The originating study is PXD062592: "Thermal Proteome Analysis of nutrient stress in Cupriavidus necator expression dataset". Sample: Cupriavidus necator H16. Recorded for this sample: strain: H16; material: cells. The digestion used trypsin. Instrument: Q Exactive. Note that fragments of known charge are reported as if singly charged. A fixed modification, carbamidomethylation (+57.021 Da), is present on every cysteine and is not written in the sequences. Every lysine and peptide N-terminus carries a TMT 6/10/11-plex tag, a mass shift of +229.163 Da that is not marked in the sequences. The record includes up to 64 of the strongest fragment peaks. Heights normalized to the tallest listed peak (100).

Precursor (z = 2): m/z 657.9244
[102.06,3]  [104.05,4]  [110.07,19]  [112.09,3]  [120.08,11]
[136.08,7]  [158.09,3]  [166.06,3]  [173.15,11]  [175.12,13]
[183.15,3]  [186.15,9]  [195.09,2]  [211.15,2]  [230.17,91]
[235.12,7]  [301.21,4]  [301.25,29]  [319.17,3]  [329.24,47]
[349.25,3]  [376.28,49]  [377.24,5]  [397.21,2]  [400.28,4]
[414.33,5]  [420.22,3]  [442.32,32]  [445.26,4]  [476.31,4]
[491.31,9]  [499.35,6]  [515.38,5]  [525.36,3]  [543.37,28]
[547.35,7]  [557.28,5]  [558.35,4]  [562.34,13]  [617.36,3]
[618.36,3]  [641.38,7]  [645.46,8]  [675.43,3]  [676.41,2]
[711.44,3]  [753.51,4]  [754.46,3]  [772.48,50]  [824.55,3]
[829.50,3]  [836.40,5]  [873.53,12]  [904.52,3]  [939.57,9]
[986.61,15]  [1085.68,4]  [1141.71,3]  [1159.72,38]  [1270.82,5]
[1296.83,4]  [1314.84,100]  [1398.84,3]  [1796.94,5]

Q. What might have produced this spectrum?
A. {"VLTPLADK": "99%"}

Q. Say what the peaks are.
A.
| m/z | ion |
|---|---|
| 1314.84 | parent |
| 230.17 | cleaved tag |
| 772.48 | y(5) |
| 376.28 | y(1) |
| 329.24 | b(1) |
| 442.32 | b(2) |
| 301.25 | a(1) |
| 543.37 | b(3) |
| 986.61 | y(7) |
| 562.34 | y(3) |
| 873.53 | y(6) |
| 939.57 | b(7) |
| 491.31 | y(2) |
| 414.33 | a(2) |
| 515.38 | a(3) |
| 753.51 | b(5) |
| 525.36 | b(3)-18 |
| 183.15 | int. PL-28 |
| 675.43 | y(4) |
| 824.55 | b(6) |
| 754.46 | y(5)-18 |
| 211.15 | int. PL |
| 397.21 | int. PLAD |

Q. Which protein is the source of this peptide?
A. Electron transfer flavoprotein subunit alpha (fixB, Q0KDF9), residues 213 to 220.

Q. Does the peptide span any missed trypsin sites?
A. No.

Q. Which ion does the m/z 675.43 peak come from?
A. The signal at m/z 675.43 is annotated y(4): the last 4 residues (LADK), charge 1+.